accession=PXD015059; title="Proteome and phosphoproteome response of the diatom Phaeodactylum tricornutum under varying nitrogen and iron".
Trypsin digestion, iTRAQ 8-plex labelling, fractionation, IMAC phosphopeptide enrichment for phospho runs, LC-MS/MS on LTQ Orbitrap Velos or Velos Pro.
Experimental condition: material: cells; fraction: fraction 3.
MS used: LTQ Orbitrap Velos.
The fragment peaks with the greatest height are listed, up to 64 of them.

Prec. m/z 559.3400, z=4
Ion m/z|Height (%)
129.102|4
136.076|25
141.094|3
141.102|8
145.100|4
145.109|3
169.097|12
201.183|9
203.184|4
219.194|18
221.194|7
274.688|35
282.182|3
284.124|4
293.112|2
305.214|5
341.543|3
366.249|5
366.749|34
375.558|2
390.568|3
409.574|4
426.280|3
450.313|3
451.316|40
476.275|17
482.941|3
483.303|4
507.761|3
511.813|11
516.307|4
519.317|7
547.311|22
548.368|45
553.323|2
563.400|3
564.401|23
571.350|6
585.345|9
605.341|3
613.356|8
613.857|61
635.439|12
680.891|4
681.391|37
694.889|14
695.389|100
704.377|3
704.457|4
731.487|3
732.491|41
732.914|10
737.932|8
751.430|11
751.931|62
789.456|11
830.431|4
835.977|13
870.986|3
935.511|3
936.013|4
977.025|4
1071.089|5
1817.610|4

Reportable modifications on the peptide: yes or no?
Yes, it bears an iTRAQ 8-plex tag on the N-terminus, an iTRAQ 8-plex tag on K2 and an iTRAQ 8-plex tag on K12.

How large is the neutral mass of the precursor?
M = (m/z − 1.00728) × 4 = 2233.331 Da.

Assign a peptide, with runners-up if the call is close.
(itraq8)-NK(itraq8)NGFGYLPALK(itraq8) (secure, 99%)

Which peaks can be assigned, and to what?
695.389 b7^2
751.931 b8^2
613.857 b6^2
732.491 y4
451.316 y1
366.749 y4^2
136.076 Imm-Y
564.401 y2
835.977 b10^2
169.097 int PA
635.439 y3
751.430 int K(itraq8)NGF
511.813 b4^2
585.345 b5^2
141.102 int PA-CO
305.214 whole tag
483.303 b3^2
282.182 int LPA
426.280 b2^2
605.341 b6-NH3^2

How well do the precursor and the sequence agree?
Using the theoretical m/z of 559.3411, one obtains an error of -1.9 ppm.

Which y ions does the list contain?
y1, y2, y3 and y4.

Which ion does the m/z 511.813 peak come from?
The signal at m/z 511.813 is annotated b4^2: the first 4 residues (NKNG), charge 2+.